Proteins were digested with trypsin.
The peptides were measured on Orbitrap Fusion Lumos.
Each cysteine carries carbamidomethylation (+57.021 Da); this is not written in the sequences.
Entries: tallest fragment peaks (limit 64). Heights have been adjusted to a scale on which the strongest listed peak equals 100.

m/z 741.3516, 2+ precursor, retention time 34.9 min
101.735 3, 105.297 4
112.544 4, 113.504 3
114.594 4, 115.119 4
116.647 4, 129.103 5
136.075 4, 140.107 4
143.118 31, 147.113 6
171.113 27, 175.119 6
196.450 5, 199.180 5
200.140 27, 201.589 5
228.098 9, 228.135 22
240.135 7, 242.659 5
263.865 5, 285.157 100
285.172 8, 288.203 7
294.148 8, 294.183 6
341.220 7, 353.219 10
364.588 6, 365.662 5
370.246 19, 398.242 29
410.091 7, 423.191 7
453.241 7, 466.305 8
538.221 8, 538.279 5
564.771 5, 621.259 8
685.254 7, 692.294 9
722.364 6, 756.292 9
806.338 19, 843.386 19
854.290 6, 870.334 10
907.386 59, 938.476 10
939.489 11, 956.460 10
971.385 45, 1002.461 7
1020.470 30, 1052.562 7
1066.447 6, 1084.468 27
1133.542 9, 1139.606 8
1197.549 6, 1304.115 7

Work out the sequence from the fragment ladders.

Charge 2+ and m/z 741.3516 put the neutral mass of the precursor at 1480.689 Da.

From a start of water plus a proton (19.018), the y ions read from the C-terminal end:
y1 147.113: +128.095 = K
y2 294.148: +147.035 = M(+15.99)
y3 423.191: +129.043 = E
y4 538.221: +115.030 = D
y5 685.254: +147.033 = M(+15.99)
y6 756.292: +71.038 = A
y7 870.334: +114.042 = N
y8 971.385: +101.051 = T
y9 1084.468: +113.083 = L/I
y10 1197.549: +113.081 = L/I
From the final y ion to the whole peptide (MH+): 284.15 = a gap that fits F + H, or Q + R (order open)

From the N-terminus, the b series, with one proton (1.007) as its origin:
b2 171.113: +170.106 = a gap that fits A + V, or G + L/I (order open)
b3 285.157: +114.044 = N
b4 398.242: +113.085 = L/I

Sequence with mass gaps: [170.106 Da]NLLTNAM(+15.99)DEM(+15.99)K. Read L as L or I.

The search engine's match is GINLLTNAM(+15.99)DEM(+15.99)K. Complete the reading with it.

The gap of 170.106 is GI, calculated 170.106.
Total: 1480.690 Da calculated, 1480.689 Da from the precursor.

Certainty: confident
Peaks accounted for: {"129.10": "y(1)-H2O", "143.12": "a(2)", "147.11": "y(1)", "171.11": "b(2)", "200.14": "int(IN-CO)", "228.14": "int(IN)", "285.16": "b(3)", "294.15": "y(2)", "341.22": "int(INL)", "370.25": "a(4)", "398.24": "b(4)", "423.19": "y(3)", "538.22": "y(4)", "621.26": "y(5)-CH4SO", "685.25": "y(5)", "692.29": "y(6)-CH4SO", "756.29": "y(6)", "806.34": "y(7)-CH4SO", "870.33": "y(7)", "907.39": "y(8)-CH4SO", "971.39": "y(8)", "1020.47": "y(9)-CH4SO", "1066.45": "y(9)-H2O", "1084.47": "y(9)", "1197.55": "y(10)"}